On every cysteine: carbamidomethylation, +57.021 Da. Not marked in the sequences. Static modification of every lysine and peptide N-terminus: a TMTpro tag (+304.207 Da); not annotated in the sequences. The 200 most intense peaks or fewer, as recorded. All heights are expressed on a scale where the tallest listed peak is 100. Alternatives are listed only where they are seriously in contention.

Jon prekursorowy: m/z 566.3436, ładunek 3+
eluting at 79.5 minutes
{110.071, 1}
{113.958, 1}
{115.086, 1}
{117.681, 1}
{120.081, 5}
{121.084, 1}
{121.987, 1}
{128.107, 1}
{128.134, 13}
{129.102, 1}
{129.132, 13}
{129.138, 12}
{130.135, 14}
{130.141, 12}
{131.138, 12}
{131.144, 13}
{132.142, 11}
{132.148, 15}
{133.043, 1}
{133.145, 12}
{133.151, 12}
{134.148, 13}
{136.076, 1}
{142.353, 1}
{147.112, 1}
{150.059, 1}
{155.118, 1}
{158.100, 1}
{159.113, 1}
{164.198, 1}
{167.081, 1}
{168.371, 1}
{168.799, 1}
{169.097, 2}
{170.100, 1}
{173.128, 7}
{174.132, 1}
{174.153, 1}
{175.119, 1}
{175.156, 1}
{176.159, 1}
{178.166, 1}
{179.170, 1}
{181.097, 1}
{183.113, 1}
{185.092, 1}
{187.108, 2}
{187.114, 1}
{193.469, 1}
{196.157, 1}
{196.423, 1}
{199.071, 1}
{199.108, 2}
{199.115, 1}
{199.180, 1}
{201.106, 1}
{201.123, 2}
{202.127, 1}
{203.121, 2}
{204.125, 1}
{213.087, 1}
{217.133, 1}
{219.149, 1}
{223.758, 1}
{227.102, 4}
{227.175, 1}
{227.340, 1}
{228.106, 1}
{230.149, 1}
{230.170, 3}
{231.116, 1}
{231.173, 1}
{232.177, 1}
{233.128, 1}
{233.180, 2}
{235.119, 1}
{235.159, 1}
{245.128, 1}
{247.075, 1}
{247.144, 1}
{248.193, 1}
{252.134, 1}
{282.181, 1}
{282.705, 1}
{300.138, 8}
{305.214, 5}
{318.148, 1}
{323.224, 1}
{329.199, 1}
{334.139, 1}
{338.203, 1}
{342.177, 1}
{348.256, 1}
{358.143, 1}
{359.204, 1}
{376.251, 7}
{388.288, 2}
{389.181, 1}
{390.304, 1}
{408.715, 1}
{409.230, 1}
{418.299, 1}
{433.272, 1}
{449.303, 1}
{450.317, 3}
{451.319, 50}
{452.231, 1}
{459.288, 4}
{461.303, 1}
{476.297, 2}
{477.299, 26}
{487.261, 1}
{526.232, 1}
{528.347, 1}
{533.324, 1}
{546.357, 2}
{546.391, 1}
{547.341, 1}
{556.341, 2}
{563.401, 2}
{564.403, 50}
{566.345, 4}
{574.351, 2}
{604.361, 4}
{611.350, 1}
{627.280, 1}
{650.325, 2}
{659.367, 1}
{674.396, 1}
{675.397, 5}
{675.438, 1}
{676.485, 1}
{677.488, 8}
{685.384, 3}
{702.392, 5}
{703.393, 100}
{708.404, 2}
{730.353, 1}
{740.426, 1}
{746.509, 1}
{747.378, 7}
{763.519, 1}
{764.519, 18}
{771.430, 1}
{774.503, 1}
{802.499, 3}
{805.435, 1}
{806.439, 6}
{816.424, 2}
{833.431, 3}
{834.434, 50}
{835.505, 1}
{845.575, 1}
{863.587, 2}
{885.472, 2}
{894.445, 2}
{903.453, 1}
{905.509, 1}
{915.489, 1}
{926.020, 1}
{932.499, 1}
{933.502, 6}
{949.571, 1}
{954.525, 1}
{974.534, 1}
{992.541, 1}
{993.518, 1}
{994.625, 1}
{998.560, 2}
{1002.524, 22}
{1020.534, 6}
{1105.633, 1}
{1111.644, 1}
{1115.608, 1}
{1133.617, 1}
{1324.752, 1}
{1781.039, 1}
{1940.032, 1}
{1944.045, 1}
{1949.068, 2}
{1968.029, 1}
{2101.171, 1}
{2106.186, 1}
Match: ATPEMVSLLK
Confidence: 0.99
Modifications: only the fixed ones
Chemical formula: C64[13C]14H135N13[15N]4O21S
Calculated mass: 1696.0090 Da
Bond coverage: 9 of 9
Source protein: Glutaryl-CoA dehydrogenase, mitochondrial (Gcdh, A6IY64)
Organism: Rattus norvegicus
Measured neutral mass: 1696.009 Da
Residues whose order the peaks leave open: none
Peak annotations:
m/z 703.393: b4
m/z 451.319: y1
m/z 564.403: y2
m/z 834.434: b5
m/z 477.299: b2
m/z 1002.524: b7-18
m/z 764.519: y4
m/z 132.148: reporter ion
m/z 130.135: reporter ion
m/z 131.144: reporter ion
m/z 129.132: reporter ion
m/z 128.134: reporter ion
m/z 134.148: reporter ion
m/z 130.141: reporter ion
m/z 133.145: reporter ion
m/z 131.138: reporter ion
m/z 133.151: reporter ion
m/z 129.138: reporter ion
m/z 132.142: reporter ion
m/z 677.488: y3
m/z 300.138: internal MVS-18
m/z 376.251: b1
m/z 173.128: internal SL-28
m/z 1020.534: b7
m/z 806.439: a5
m/z 933.502: b6
m/z 675.397: a4
m/z 305.214: intact tag
m/z 566.345: prec(3+)
m/z 227.102: internal PE
m/z 459.288: b2-18
m/z 685.384: b4-18
m/z 201.123: internal SL
m/z 556.341: b3-18
m/z 863.587: y5
m/z 816.424: b5-18
m/z 574.351: b3
m/z 187.108: internal VS
m/z 169.097: internal VS-18
m/z 203.121: internal MV-28
m/z 546.357: a3
m/z 199.108: internal TP
m/z 199.180: internal LL-28
m/z 318.148: internal MVS
m/z 282.705: y2(2+)
m/z 746.509: y4-18
m/z 358.143: internal PEM
m/z 231.116: internal MV
m/z 449.303: a2
m/z 905.509: a6
m/z 348.256: a1
m/z 159.113: internal VS-28
m/z 546.391: y2-18
m/z 227.175: internal LL
m/z 1115.608: b8-18
m/z 1133.617: b8
m/z 915.489: b6-18
m/z 994.625: y6
m/z 992.541: a7
m/z 183.113: internal SL-18
m/z 228.106: internal PE iso1
m/z 845.575: y5-18
m/z 174.132: internal SL-28 iso1
m/z 170.100: internal VS-18 iso1
m/z 202.127: internal SL iso1
m/z 204.125: internal MV-28 iso1
m/z 181.097: internal TP-18
Probably mixed in: LEGVVFPYQPSR [z=3] - y1 175.119, y3 359.204, y4 487.261, b2 547.341, b3 604.361, y5 650.325, y6 747.378, b5 802.499, y7 894.445, b6 949.571, y8 993.518

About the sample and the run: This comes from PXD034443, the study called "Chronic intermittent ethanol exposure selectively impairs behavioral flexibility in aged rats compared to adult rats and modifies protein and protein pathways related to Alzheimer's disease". The origin of the sample is Rattus norvegicus. The proteins underwent trypsin digestion. Mass spectrometer used: Q Exactive HF.